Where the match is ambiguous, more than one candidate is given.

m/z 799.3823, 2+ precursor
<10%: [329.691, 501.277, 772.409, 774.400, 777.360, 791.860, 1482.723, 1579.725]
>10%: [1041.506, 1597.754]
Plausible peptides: {"DLVNDGPDDRPAGTR": "probable, 90%"}
Mods: none | Calculated mass: 1596.7492 Da | Precursor error: +0.5 ppm | Intensity explained: 94% | Taxon: Mus musculus | Observed mass: 1596.750 Da | Specificity: one end was not made by the enzyme | Residues the ladder does not order: L2-D5, G6-D8, D9-R10, P11-R15
Identified fragments: y5 501.277; y7 772.409; y10 1041.506; y14 1482.723; precursor 1597.754

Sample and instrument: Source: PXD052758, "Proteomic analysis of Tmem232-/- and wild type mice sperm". The sample was prepared from Mus musculus. Sample conditions: material: sperm from caudal epididymis; time: 8 weeks old; multiplexed genotypes: Tmem232 knockout and wild type. For digestion, trypsin was used. Analysis was carried out on timsTOF Pro. These are deconvoluted peaks, so an ion of higher charge, the precursor included, can appear at its 1+ m/z.